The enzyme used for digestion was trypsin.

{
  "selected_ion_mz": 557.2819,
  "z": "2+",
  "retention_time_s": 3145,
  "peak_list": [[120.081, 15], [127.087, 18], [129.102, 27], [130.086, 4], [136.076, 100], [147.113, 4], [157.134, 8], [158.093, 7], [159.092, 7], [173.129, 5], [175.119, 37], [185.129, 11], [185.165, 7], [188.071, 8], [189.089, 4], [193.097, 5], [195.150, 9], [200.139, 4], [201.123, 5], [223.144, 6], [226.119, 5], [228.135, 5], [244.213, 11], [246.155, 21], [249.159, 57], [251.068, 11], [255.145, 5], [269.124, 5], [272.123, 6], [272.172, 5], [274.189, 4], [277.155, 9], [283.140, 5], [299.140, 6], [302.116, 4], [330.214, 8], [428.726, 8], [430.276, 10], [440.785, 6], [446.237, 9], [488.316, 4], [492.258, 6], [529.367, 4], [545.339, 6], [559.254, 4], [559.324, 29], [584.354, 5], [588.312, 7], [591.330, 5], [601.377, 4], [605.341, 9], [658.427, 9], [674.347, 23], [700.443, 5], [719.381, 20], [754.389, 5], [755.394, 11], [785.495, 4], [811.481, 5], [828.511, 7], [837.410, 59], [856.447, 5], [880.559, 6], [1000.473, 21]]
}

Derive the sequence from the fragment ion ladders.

Precursor: m/z 557.2819; charge: 2+; neutral mass: 1112.549 Da.

Starting from water plus a proton (19.018), the y series reads from the C-terminus:
y1 175.119: +156.101 = R
y2 246.155: +71.036 = A
y4 446.237: +200.082 = tentatively A + E, order unknown
y5 559.324: +113.087 = L/I
y6 674.347: +115.023 = D
y7 837.410: +163.063 = Y
y8 1000.473: +163.063 = Y
Interval from the last y ion to the full peptide (MH+): 113.08 = L/I

Reading, N- to C-terminus: LYYDL(200.082 Da)AR (unresolved stretches are given as masses). I and L are not distinguished.

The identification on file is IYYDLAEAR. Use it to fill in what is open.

200.082: AE, 200.080 by calculation
Whole peptide: calculated 1112.550 Da, measured 1112.549.

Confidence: 99%
Fragment matches: 136.076 imm Y, 837.410 y7, 249.159 a2, 175.119 y1, 559.324 y5, 674.347 y6, 246.155 y2, 1000.473 y8, 185.129 LA internal, 277.155 b2, 446.237 y4, 157.134 LA-CO internal, 158.093 y1-NH3, 272.123 AEA internal